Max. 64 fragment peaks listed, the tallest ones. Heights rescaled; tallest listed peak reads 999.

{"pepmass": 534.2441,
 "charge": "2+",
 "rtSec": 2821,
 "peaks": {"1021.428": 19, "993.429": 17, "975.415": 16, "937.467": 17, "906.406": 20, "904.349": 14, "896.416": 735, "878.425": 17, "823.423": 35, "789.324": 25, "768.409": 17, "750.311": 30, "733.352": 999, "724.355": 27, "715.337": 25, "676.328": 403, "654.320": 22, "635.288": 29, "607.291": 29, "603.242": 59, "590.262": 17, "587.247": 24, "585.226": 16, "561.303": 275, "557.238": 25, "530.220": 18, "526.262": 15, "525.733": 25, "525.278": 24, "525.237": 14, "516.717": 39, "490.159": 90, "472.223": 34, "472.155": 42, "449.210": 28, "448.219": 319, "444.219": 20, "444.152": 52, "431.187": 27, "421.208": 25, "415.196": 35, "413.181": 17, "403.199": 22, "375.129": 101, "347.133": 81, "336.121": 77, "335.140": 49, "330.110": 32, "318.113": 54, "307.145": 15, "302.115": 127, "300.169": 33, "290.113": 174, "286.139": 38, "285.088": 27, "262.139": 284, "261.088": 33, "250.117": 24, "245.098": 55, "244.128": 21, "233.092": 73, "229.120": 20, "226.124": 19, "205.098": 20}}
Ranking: {"GNYGDLWDK": 0.99}
Modified residues: none
Calculated mass: 1066.4720 Da
Precursor error: +1.6 ppm
Explained intensity: 74%
Cleavages seen: 6 of 8
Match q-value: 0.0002
Precursor neutral mass: 1066.474 Da
Order not fixed by the main ion series: G1-N2, D8-K9
Fragment ions:
mz,ion
733.352,y6
896.416,y7
676.328,y5
448.219,y3
262.139,y2
561.303,y4
302.115,internal-WD
375.129,b4-NH3
490.159,b5-NH3
336.121,internal-YGD
603.242,b6-NH3
286.139,internal-GDL
415.196,internal-DLW
472.223,internal-GDLW
300.169,internal-LW
789.324,b7-NH3
525.733,precursor-NH3^2
715.337,y6-H2O
244.128,y2-H2O
229.120,internal-DL
993.429,y8-NH3
904.349,b8-NH3
525.237,precursor-H2O^2

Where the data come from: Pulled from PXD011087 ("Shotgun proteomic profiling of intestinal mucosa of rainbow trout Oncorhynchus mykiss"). Sample from Oncorhynchus mykiss. Protease used: trypsin. These spectra were measured on TripleTOF 5600.